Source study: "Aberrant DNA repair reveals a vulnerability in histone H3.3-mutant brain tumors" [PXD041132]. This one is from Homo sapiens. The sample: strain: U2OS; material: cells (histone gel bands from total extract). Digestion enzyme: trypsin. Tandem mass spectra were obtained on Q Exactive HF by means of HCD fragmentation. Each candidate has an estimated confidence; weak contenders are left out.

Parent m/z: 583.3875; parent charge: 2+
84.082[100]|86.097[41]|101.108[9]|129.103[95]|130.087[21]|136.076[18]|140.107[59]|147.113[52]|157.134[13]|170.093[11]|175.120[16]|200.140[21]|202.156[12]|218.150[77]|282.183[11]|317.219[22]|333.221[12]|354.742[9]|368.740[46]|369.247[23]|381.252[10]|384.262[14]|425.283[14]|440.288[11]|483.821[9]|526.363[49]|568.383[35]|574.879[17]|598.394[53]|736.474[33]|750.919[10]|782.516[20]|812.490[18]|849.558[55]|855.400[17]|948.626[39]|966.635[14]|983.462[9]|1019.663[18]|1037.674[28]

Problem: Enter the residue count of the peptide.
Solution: Length: 10 residues.

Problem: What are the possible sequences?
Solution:
* KAK(prop)K(prop)PALVAK (90%)

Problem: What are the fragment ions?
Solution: Imm-K-NH3 84.082; Imm-L/I 86.097; a1 101.108; y1-H2O 129.103; y1-NH3 130.087; y1 147.113; b2 200.140; y2 218.150; internal-K(prop)P 282.183; y3 317.219; b5++ 333.221; b6++ 368.740; internal-PALV 381.252; b3 384.262; b7++ 425.283; internal-AK(prop)K(prop) 440.288; y8++ 483.821; b4 568.383; precursor-NH3++ 574.879; y6 598.394; b6 736.474; y7 782.516; b7 849.558; b8 948.626; y8 966.635; b9 1019.663; y9 1037.674

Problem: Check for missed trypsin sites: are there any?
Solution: 1, located after K1.

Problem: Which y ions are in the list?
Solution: y1, y2, y3, y6, y7, y8 and y9.

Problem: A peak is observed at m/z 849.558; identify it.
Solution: That peak, m/z 849.558, is b7: the first 7 residues (KAKKPAL), charge 1+.

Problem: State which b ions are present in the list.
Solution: b2, b3, b4, b5, b6, b7, b8 and b9.